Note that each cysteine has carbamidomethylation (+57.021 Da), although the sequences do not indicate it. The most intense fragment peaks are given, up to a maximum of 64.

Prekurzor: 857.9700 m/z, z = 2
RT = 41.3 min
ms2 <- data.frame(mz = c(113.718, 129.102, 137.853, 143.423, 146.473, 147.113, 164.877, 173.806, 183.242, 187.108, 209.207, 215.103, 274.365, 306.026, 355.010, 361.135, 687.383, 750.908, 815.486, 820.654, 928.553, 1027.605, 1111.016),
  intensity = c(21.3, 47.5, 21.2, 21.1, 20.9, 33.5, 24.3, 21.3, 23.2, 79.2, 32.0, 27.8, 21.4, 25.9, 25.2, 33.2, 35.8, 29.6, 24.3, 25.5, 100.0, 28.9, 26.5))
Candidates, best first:
* DVSSADLVIKNQQGIK, 90%
PTMs: none; Elemental formula: C73H127N21O26; Error: -0.4 ppm; Matched intensity: 55%; Cleavages seen: 5 of 15; From protein: Spectrin beta chain, non-erythrocytic 2 (SPTBN2, O15020); Residues: 1938-1953; Species: Homo sapiens; Order taken from the database: D1-V2, S3-V8, N11-I15
Peak assignments: 129.102 y1-H2O; 147.113 y1; 187.108 a2; 215.103 b2; 361.135 int. SSAD; 687.383 y6; 750.908 y14++; 815.486 y7; 928.553 y8

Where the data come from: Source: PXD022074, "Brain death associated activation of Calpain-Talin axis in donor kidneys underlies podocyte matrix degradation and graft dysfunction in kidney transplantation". The material is from Homo sapiens. Sample details: run type: fraction series; material: kidney cortex biopsy, pooled; fraction: gel slice 04. Proteins were cut into peptides with trypsin. Instrument for these spectra: Q Exactive HF.